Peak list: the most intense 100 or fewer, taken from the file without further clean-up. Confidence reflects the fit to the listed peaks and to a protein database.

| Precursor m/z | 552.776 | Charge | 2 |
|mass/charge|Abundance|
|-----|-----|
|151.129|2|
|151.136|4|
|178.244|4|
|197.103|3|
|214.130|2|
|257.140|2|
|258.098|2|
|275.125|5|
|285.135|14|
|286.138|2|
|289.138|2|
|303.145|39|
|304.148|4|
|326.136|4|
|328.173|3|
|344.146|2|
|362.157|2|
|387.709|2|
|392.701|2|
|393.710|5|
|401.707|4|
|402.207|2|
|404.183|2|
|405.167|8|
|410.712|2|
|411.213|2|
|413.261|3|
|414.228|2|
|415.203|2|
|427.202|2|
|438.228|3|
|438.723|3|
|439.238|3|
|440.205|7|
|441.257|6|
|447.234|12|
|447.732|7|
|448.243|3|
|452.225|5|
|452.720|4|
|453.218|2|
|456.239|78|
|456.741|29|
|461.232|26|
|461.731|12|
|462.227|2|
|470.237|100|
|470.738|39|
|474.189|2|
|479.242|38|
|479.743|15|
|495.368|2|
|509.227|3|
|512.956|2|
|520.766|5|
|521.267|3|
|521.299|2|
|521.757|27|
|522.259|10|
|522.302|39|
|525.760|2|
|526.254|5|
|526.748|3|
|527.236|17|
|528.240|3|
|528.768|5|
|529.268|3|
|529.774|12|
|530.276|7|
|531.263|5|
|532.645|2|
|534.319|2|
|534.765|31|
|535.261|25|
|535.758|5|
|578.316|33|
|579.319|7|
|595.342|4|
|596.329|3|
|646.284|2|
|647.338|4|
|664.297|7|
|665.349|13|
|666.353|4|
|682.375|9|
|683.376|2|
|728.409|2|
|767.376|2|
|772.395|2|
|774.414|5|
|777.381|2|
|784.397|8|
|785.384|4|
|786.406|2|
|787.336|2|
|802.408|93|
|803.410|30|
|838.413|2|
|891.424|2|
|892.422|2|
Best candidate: GRNLHSHHF
Confidence in the match: 0.99
Modifications: none
Chemical formula: C48H69N19O12
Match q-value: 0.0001
From protein: Stromal cell-derived factor 2 (SDF2, Q99470)
Taxon: Homo sapiens
Fragment assignments: 470.24 b8^2; 802.41 b7; 470.74 b8^2 M+1; 303.15 y2; 578.32 b5; 803.41 b7 M+1; 461.23 b8-18^2; 527.24 y4; 285.14 y2-18; 665.35 b6; 461.73 b8-18^2 M+1; 784.40 b7-18; 440.21 y3; 664.30 y5; 579.32 b5 M+1; 441.26 b4; 774.41 a7; 452.23 int NLHS; 275.13 int HH; 401.71 b7^2; 785.38 b7-17; 666.35 b6 M+1; 647.34 b6-18; 304.15 y2 M+1; 413.26 a4; 509.23 y4-18; 528.24 y4 M+1; 328.17 b3; 197.10 b2-17; 891.42 y7; 777.38 y6; 344.15 int HSH-18; 892.42 y7 M+1; 646.28 y5-18; 362.16 int HSH; 402.21 b7^2 M+1; 392.70 b7-18^2; 286.14 y2-18 M+1; 214.13 b2

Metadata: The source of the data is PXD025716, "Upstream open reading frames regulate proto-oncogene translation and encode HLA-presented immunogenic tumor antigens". Source species: Homo sapiens. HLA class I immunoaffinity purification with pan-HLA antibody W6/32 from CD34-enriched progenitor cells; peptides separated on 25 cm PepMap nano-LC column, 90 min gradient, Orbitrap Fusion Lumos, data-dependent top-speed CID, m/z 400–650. The sample: material: CD34-enriched hematopoietic progenitor cells from mobilized blood; clinical group: benign (no hematological malignancy); extract: HLA class I peptides (W6/32 immunoaffinity); method: nano-LC-MS/MS, Orbitrap Fusion Lumos, CID, positive. These are peptides measured without any protease digest. The spectra were recorded with CID fragmentation.